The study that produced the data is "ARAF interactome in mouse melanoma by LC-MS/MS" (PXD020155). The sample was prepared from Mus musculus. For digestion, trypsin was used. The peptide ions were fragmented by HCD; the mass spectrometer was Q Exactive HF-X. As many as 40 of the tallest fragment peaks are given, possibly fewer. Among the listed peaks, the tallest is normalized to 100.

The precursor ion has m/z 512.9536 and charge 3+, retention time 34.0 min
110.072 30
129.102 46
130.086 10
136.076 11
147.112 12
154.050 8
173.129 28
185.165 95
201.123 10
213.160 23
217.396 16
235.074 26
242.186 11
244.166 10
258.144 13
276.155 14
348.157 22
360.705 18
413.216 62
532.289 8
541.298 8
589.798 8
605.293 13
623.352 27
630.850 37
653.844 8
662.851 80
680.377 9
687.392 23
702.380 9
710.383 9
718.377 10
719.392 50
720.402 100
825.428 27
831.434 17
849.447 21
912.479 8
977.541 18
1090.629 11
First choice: VLSM[Oxidation]LKEPPLHEK, probability 99%
Formula: C69H117N17O20S
Calculated mass: 1535.8382 Da
Intensity explained: 85%
Backbone bonds with an ion: 10 of 12
Measured neutral mass: 1535.839 Da
Residues whose order the peaks leave open: S3-M4, P9-L10
Labelled peaks: {"147.11": "y1+", "276.16": "y2+", "413.22": "y3+", "623.35": "y5+", "720.40": "y6+", "360.71": "y6++", "849.45": "y7+", "977.54": "y8+", "1090.63": "y9+", "662.85": "y11++", "719.39": "y12++", "213.16": "b2+", "129.10": "y1-H2O+", "130.09": "y1-NH3+", "258.14": "y2-H2O+", "831.43": "y7-H2O+", "630.85": "y11-CH4SO++", "653.84": "y11-H2O++", "687.39": "y12-CH4SO++", "710.38": "y12-H2O++", "185.17": "a2+", "173.13": "int(LS-CO)", "201.12": "int(LS)", "235.07": "int(SM[Oxidation])", "242.19": "int(LK)", "348.16": "int(LSM[Oxidation])", "110.07": "immonium H"}